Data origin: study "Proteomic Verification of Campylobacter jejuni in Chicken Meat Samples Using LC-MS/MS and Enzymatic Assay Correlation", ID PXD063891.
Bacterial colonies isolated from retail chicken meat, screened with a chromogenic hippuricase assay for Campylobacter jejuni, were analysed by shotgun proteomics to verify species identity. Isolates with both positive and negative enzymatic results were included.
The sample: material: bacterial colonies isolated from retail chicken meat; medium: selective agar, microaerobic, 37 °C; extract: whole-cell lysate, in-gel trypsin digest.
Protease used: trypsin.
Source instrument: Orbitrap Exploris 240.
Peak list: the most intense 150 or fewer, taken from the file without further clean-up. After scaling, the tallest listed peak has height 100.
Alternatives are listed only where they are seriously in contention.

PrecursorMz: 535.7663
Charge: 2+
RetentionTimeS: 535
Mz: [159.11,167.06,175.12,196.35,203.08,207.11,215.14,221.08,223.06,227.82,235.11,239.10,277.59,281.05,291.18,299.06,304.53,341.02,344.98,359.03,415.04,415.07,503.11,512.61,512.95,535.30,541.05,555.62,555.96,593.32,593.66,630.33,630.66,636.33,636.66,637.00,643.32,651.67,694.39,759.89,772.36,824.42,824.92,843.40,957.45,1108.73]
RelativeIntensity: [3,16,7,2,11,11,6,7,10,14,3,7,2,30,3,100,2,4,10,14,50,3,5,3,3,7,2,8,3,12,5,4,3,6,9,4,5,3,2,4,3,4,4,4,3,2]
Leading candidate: INAEYAAYR
Probability: 90%
Modified residues: none; Precursor mass error: -1.1 ppm; Share of listed intensity explained: 5%; Bonds covered: 5 of 8; Order not shown by the fragments: Y5-Y8
Annotation:
| m/z | ion |
|---|---|
| 175.12 | y1 |
| 643.32 | y5 |
| 772.36 | y6 |
| 843.40 | y7 |
| 957.45 | y8 |